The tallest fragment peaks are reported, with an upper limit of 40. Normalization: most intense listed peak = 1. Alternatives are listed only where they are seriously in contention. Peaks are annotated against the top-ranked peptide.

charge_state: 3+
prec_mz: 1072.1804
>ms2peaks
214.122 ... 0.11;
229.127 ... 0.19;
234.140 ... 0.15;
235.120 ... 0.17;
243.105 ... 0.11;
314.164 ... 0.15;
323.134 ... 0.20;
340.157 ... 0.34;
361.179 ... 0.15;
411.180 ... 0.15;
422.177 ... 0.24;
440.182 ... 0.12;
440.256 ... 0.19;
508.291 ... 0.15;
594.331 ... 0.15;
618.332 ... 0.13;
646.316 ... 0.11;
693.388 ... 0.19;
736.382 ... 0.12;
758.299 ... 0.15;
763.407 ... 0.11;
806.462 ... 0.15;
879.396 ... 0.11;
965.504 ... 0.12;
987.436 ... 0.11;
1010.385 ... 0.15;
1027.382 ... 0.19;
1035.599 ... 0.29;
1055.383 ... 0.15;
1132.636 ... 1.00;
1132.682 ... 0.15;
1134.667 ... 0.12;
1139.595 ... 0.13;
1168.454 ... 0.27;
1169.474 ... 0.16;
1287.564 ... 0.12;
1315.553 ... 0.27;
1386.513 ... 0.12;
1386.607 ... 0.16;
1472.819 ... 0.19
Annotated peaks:
y5 594.331
y6 +V 693.388
y7 +I 806.462
y10 +ASA 1035.599
y11 +P 1132.636
b8 758.299
b10 +C[Carbamidomethyl]H 1055.383
b11 +L 1168.454
b12 +F 1315.553
b5-H2O 440.182
internal C[Carbamidomethyl]HL 411.180
Candidates, best first:
#1 [Gln->pyro-Glu]-QGSTTDNAC[Carbamidomethyl]HLFAELDPNQPASAIVNFVSK [0.90]
Calculated mass: 3213.5037 Da
Precursor error: +4.9 ppm
Intensity explained: 39%
Bond coverage: 9 of 29
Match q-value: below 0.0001
Protein: Tensin-1 (TNS1, Q9HBL0)

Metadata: The sample material stems from Homo sapiens. Protease for the digest: trypsin. The mass spectrometer used for acquisition was TripleTOF 5600.